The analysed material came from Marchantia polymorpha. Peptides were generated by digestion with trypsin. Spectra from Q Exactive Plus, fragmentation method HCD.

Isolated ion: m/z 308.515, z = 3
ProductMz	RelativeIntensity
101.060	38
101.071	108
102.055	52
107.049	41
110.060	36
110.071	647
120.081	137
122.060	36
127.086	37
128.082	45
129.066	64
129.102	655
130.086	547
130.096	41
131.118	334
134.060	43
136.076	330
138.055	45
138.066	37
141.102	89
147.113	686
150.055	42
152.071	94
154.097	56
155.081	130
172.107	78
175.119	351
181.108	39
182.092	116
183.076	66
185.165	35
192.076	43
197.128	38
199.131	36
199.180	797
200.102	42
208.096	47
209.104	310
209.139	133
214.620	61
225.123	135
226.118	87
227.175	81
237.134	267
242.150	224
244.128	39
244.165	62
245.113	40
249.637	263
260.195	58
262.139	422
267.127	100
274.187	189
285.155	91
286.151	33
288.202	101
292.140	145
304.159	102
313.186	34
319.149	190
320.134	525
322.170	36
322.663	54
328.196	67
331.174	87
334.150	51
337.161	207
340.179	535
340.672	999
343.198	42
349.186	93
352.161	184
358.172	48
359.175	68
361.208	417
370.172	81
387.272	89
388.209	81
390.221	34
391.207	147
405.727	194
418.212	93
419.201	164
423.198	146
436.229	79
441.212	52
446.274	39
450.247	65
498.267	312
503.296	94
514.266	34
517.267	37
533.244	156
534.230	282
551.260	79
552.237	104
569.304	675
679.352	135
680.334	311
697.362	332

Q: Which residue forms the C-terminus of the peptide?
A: Lysine, i.e. K.

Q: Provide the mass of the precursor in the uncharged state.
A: That works out to 922.523 Da: (m/z − 1.00728) × 3.

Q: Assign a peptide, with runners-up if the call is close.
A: LIQAHVDK
Est. probability: 0.99

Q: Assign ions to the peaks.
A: 101.07 (Q immonium); 110.07 (H immonium); 129.10 (y1-H2O); 130.09 (y1-NH3); 147.11 (y1); 172.11 (int. QA-CO); 181.11 (y3²⁺); 199.18 (a2); 200.10 (int. QA); 209.10 (int. AH); 209.14 (int. HV-CO); 227.18 (b2); 237.13 (int. HV); 242.15 (int. IQ); 244.13 (y2-H2O); 245.11 (y2-NH3); 249.64 (y4²⁺); 262.14 (y2); 285.16 (y5²⁺); 313.19 (int. IQA); 337.16 (int. QAH); 340.18 (y6-H2O²⁺); 340.67 (y6-NH3²⁺); 343.20 (y3-H2O); 349.19 (y6²⁺); 352.16 (int. HVD); 361.21 (y3); 405.73 (y7²⁺); 423.20 (int. AHVD); 436.23 (int. QAHV); 450.25 (int. IQAH); 498.27 (y4); 569.30 (y5); 679.35 (y6-H2O); 680.33 (y6-NH3); 697.36 (y6)

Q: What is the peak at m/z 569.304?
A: The peak at m/z 569.304 comes from y5, that is, the last 5 residues (AHVDK), charge 1+.